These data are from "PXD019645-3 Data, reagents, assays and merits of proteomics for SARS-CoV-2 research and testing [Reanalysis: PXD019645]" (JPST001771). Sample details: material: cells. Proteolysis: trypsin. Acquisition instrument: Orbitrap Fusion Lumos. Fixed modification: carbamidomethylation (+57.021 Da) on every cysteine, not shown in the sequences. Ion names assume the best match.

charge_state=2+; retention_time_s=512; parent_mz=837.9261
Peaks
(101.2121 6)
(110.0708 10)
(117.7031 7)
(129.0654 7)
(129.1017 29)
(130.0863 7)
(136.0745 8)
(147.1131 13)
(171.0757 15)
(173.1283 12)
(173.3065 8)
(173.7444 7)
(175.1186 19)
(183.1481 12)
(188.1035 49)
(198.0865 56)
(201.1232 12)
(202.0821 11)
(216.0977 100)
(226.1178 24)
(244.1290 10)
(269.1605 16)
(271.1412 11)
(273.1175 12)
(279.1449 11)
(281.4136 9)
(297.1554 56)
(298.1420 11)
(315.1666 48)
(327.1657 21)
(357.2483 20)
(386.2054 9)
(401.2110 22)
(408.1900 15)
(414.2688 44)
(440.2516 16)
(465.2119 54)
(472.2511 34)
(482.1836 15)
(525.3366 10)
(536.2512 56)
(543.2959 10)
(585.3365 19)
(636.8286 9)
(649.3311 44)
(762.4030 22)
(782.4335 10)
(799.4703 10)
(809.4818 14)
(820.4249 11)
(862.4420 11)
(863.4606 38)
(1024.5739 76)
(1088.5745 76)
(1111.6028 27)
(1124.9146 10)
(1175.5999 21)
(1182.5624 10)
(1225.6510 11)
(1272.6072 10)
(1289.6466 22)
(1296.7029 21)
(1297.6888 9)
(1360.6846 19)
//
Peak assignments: 147.11 y1 +K, 408.19 y3 +M[+15.9949]N, 465.21 y4 +G, 536.25 y5 +A, 649.33 y6 +L, 863.46 y8 +TL, 1088.57 y10 +PQ, 1175.60 y11 +S, 1289.65 y12 +N, 1360.68 y13 +A, 216.10 b2 +NT, 315.17 b3 +V, 386.21 b4 +A, 129.10 y1-H2O, 130.09 y1-NH3, 244.13 y2-NH3, 401.21 y4-CH4SO, 472.25 y5-CH4SO, 585.34 y6-CH4SO, 799.47 y8-CH4SO, 1024.57 y10-CH4SO, 1111.60 y11-CH4SO, 1225.65 y12-CH4SO, 1272.61 y12-NH3, 198.09 b2-H2O, 297.16 b3-H2O, 298.14 b3-NH3, 188.10 a2, 129.07 int AG, 173.13 int TV-CO, 201.12 int TV, 202.08 int NS, 226.12 int PQ, 273.12 int ANS, 327.17 int PQT, 440.25 int PQTL
Best candidate: NTVANSPQTLLAGM[+15.9949]NK (very strong, 99%)
Mods: oxidation on M14 | Elemental formula: C69H119N21O25S | Precursor error: -1.8 ppm | Cleavages seen: 11 of 15 | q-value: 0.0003 | Order not fixed by the main ion series: N1-T2, P7-Q8, T9-L10, M14-N15